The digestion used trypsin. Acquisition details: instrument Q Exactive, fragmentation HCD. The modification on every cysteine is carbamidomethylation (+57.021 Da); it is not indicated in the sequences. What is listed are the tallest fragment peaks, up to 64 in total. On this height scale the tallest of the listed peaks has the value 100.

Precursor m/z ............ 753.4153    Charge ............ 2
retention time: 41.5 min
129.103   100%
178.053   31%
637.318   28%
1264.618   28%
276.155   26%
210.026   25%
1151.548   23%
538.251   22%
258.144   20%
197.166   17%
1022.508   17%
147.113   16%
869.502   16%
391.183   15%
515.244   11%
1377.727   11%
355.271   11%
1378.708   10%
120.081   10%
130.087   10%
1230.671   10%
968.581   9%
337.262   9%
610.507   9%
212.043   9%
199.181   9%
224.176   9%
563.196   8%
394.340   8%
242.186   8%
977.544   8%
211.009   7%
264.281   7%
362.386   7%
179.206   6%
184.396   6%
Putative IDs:
1. KLIESNAIVFDEK	near certain, 99%
PTMs: none
Molecular formula: C68H112N16O22
Precursor mass error: +1.6 ppm
Matched intensity: 64%
Observed mass: 1504.816 Da
Order taken from the database: S5-I8
Explained peaks:
120.081: immonium F
129.103: y1-H2O
130.087: y1-NH3
147.113: y1
224.176: b2-H2O
242.186: b2
258.144: y2-H2O
276.155: y2
337.262: b3-H2O
355.271: b3
391.183: y3
538.251: y4
637.318: y5
869.502: b8
968.581: b9
1022.508: y9
1151.548: y10
1230.671: b11
1377.727: y12